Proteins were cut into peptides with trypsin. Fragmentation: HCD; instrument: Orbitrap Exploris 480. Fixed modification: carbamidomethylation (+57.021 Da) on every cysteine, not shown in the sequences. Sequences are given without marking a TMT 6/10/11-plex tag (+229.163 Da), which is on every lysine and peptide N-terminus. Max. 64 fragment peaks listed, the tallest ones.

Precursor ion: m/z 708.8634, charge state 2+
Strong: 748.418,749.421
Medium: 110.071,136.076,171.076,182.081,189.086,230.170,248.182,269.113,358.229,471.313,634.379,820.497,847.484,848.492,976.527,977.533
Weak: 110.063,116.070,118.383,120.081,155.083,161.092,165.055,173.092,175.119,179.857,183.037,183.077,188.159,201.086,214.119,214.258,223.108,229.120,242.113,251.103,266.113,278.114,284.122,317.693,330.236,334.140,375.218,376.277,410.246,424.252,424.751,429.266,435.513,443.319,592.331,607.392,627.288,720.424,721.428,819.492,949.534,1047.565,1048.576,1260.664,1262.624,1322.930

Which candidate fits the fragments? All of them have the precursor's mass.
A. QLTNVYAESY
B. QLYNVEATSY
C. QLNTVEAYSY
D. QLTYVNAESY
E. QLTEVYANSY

QLYNVEATSY, choice B. Matching b and y ions: 4 for A, 9 for B, 4 for C, 4 for D and 4 for E.

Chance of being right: 99%
Peak annotations: {"y(1) +Y": 182.081, "y(2) +S": 269.113, "b(1) +Q": 358.229, "b(2) +L": 471.313, "b(3) +Y": 634.379, "b(4) +N": 748.418, "b(5) +V": 847.484, "b(6) +E": 976.527, "b(7) +A": 1047.565, "y(2)-H2O": 251.103, "a(1)": 330.236, "a(2)": 443.319, "a(4)": 720.424, "a(5)": 819.492, "int AT-H2O": 155.083, "int TS-CO": 161.092, "int TS-H2O": 171.076, "int AT": 173.092, "int EA-H2O": 183.077, "int TS": 189.086, "int EA": 201.086, "int NV": 214.119, "int VE": 229.120, "int YN": 278.114, "imm. Y": 136.076, "whole tag": 230.170}